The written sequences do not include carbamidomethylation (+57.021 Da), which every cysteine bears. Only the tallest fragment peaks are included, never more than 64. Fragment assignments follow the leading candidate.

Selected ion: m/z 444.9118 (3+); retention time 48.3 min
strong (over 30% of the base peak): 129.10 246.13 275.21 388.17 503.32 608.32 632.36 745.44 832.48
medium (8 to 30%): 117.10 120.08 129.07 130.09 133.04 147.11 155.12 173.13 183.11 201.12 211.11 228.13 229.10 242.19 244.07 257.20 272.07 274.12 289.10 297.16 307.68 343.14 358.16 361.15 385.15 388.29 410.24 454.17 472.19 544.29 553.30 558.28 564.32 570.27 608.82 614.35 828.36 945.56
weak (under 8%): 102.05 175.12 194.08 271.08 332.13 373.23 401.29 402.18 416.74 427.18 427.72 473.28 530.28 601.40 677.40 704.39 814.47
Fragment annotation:
832.48  y7
246.13  CL-28 internal
129.10  y1-18
632.36  y5
745.44  y6
503.32  y4
275.21  y2
388.17  b3
608.32  y10-18(2+)
228.13  b2
388.29  y3
945.56  y8
147.11  y1
608.82  y10-17(2+)
211.11  b2-17
173.13  LS-28 internal
614.35  y5-18
358.16  LED internal
274.12  CL internal
343.14  CLS-18 internal
201.12  LS internal
242.19  LK internal
361.15  CLS internal
130.09  y1-17
307.68  y5-18(2+)
133.04  immonium C(cam)
289.10  QC internal
553.30  y9(2+)
257.20  y2-18
570.27  b5-18
183.11  LS-18 internal
544.29  y9-18(2+)
814.47  y7-18
102.05  immonium E
373.23  y6(2+)
416.74  y7(2+)
473.28  y8(2+)
402.18  QCL internal
Candidate: VQCLSLEDLKK
Match confidence: confident, 99%
Modified residues: only the fixed ones | Molecular formula: C57H101N15O19S | Precursor error: +1.3 ppm | Share of listed intensity explained: 78% | Backbone bonds with an ion: 9 of 10 | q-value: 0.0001 | Measured neutral mass: 1331.714 Da | Order not shown by the fragments: V1-Q2

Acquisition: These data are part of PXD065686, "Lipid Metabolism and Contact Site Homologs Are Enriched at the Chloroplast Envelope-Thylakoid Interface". The sample originates from Lathyrus oleraceus. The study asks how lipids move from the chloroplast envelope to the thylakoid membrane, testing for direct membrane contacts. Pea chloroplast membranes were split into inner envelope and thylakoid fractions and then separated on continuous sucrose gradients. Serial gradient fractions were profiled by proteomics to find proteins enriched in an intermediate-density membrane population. Sample details: material: chloroplast membrane fraction; extract: sucrose gradient membrane fraction, in-gel tryptic digest. Cleavage enzyme: trypsin. The mass spectrometer was Orbitrap Eclipse.